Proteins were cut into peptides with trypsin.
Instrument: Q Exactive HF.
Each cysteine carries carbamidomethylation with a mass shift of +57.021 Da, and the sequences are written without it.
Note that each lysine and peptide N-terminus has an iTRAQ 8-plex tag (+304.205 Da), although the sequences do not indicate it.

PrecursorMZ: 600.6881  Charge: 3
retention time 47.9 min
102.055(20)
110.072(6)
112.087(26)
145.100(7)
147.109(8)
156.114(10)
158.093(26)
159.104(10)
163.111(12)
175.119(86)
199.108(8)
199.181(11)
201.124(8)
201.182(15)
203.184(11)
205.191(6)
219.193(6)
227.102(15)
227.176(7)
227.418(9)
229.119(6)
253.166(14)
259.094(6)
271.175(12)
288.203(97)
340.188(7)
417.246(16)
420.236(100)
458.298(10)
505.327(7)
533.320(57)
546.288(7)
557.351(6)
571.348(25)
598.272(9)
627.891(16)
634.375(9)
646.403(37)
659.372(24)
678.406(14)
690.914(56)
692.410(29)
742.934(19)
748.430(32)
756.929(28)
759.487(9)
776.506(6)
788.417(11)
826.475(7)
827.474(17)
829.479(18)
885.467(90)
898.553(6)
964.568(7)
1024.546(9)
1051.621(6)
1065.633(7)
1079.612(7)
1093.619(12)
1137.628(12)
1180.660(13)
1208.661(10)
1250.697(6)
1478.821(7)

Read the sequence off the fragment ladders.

For precursor m/z 600.6881 and charge 3+: neutral mass 1799.042 Da.

y ladder as read from the C-terminus, with water plus a proton (19.018) as the base:
y1 175.119: +156.101 = R
y2 288.203: +113.084 = L/I
y3 417.246: +129.043 = E
y4 546.288: +129.042 = E
y5 659.372: +113.084 = L/I
y6 788.417: +129.045 = E
y7 885.467: +97.050 = P
Remaining mass between the last y ion and MH+: 914.58 = unidentified residues

Series: b; read from: N-terminus; start: a proton (1.007):
b1 420.236: +419.229 = D with the terminal +304.21
b2 533.320: +113.084 = L/I
b3 646.403: +113.083 = L/I
b4 759.487: +113.084 = L/I

From b 759.487, y 885.467 and the neutral mass: 156.10 = R

We match the spectrum to DILLRPELEELR, calculated mass 1799.046 Da. The masses do not tell L from I, so that choice is not read from the ladders.

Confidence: near certain, 99%
Fragment annotation:
ion	m/z
imm E	102.055
imm R-NH3	112.087
y1-NH3	158.093
y1	175.119
int(PE-CO)	199.108
int(IL-CO)	199.181
int(PE)	227.102
int(IL)	227.176
int(EE)	259.094
y2-NH3	271.175
y2	288.203
int(PEL)	340.188
y3	417.246
b1	420.236
b5++	458.298
a2	505.327
b2	533.320
y4	546.288
b7++	571.348
int(PELEE)	598.272
b8++	627.891
y10++	634.375
b3	646.403
y5	659.372
y11++	690.914
b9++	692.410
b10-NH3++	748.430
b10++	756.929
b4	759.487
y6	788.417
y7	885.467
b5-NH3	898.553
y8-NH3	1024.546
y9-NH3	1137.628
y10-NH3	1250.697